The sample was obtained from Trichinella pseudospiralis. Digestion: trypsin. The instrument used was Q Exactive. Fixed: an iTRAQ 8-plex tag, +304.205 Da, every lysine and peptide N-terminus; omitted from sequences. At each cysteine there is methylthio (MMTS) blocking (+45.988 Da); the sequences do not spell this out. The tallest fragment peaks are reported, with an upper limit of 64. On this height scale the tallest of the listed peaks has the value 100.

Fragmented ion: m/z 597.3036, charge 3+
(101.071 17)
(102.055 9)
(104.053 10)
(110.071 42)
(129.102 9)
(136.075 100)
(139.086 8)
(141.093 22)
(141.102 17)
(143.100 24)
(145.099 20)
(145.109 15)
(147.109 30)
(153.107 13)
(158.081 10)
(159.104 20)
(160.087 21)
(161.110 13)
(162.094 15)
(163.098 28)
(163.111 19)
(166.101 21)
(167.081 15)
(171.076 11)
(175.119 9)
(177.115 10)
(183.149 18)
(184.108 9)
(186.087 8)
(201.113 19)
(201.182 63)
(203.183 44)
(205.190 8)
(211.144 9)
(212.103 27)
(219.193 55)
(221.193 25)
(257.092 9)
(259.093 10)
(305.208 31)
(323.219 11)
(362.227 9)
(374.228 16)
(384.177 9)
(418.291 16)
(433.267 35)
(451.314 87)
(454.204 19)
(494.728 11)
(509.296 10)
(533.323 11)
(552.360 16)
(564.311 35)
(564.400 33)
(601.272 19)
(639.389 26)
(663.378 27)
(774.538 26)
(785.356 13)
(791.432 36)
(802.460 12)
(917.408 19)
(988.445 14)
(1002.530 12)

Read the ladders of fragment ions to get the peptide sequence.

In neutral form, the 3+ precursor at m/z 597.3036 has a mass of 1788.889 Da.

y fragments, read from the C-terminus, starting with one water and one proton (19.018):
y1 451.314: +432.296 = K(+304.21)
y2 552.360: +101.046 = T
y3 639.389: +87.029 = S
y4 802.460: +163.071 = Y
How far from the last y ion to MH+? 987.44 = a stretch that the mass alone does not identify

The b series is read from the N-terminus and starts from a proton (1.007):
b1 454.204: +453.197 = C(+45.99) with the terminal +304.21
b2 601.272: +147.068 = F
b? 917.408: +316.136 = a stretch that the mass alone does not identify
b? 988.445: +71.037 = A

From these steps alone: CF{316.136}AYSTK.

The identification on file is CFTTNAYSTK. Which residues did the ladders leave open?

316.136: TTN, 316.138 by calculation
Total: 1788.900 Da calculated, 1788.889 Da from the precursor.

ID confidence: 99%
Annotation:
Imm-Y: 136.075
tag ion: 305.208
y1: 451.314
b1: 454.204
y2: 552.360
b2: 601.272
y3: 639.389
b4-H2O: 785.356
y4: 802.460
b5: 917.408
b6: 988.445